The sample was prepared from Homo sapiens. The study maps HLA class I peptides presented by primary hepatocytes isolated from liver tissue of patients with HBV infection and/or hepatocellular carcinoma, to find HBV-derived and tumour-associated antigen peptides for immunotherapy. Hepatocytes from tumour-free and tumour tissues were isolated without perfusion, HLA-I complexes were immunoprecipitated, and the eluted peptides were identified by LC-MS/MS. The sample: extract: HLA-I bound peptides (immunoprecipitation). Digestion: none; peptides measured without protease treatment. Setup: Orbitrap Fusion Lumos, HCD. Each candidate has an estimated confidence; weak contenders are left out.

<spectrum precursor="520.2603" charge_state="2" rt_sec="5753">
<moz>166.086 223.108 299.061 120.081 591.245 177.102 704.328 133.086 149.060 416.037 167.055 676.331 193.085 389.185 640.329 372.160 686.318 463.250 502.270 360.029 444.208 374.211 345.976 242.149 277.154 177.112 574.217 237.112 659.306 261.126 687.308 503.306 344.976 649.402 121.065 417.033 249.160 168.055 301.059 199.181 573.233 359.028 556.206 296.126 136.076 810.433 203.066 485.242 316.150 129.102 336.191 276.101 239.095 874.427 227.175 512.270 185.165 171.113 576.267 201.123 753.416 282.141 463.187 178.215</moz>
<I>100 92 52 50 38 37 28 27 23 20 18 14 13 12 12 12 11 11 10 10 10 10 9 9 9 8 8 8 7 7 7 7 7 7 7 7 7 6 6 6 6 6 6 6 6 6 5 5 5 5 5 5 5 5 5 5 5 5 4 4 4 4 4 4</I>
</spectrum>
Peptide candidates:
  SDLQM[+15.9949]LLGF (99%)
Chemical formula: C46H74N10O15S; Mass error: +0.4 ppm; Matched intensity: 54%; Bond coverage: 7 of 8; Source protein: E3 SUMO-protein ligase PIAS4 (PIAS4, Q8N2W9); Position in protein: 18-26; Organism: Homo sapiens; Observed mass: 1038.506 Da
Fragment assignments: y1+ 166.086; y2+ 223.108; y3+ 336.191; b2+ 203.066; b3+ 316.150; b4+ 444.208; b5+ 591.245; b6+ 704.328; b8+ 874.427; b5-H2O+ 573.233; b5-NH3+ 574.217; b6-CH4SO+ 640.329; b6-H2O+ 686.318; b7-CH4SO+ 753.416; b8-CH4SO+ 810.433; a6+ 676.331; int. LG 171.113; int. LL-CO 199.181; int. LL 227.175; int. LQ 242.149; int. M[+15.9949]L 261.126; int. QM[+15.9949] 276.101; int. M[+15.9949]LL 374.211; int. LQM[+15.9949] 389.185; int. LQM[+15.9949]L 502.270; imm F 120.081